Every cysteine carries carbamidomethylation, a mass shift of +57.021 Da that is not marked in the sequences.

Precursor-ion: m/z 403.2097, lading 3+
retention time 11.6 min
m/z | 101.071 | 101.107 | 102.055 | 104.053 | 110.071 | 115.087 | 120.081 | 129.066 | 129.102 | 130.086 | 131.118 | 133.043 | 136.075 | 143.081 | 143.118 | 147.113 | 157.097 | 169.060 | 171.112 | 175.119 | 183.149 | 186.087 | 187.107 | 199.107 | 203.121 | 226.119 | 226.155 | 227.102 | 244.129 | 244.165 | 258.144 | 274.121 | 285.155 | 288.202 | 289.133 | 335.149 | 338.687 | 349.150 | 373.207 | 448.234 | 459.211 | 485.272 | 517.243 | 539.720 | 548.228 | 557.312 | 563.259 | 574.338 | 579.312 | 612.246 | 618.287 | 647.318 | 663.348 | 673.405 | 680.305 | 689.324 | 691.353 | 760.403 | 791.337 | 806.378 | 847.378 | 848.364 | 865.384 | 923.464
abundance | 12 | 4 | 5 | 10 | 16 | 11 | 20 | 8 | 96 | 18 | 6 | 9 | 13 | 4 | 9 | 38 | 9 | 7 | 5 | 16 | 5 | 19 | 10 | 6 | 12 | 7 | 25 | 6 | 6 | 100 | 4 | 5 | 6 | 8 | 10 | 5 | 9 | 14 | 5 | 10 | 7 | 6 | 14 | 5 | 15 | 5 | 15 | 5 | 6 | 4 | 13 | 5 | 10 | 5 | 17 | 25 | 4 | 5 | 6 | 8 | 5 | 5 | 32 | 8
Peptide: VGQYICKDPK
How sure: almost certain
Formula: C53H86N14O16S; Theoretical neutral mass: 1206.6067 Da; Matched intensity: 46%; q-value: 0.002; From protein: TM2 domain-containing protein 1 (TM2D1, Q9BX74); Position in protein: 53-62; Taxon: Homo sapiens; Observed mass: 1206.607 Da
Annotation:
147.113 y1 +K
244.165 y2 +P
647.318 y5 +CKD
760.403 y6 +I
923.464 y7 +Y
157.097 b2 +VG
285.155 b3 +Q
130.086 y1-NH3
226.155 y2-H2O
129.102 a2
349.150 int. GQY
517.243 int. ICKD
101.071 imm Q
101.107 imm K
133.043 imm C(cam)
136.075 imm Y

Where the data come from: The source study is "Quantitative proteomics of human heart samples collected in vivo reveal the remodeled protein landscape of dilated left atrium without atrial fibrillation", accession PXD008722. Organism(s): Homo sapiens. Protease: trypsin. MS instrument: Q Exactive | fragmentation: HCD.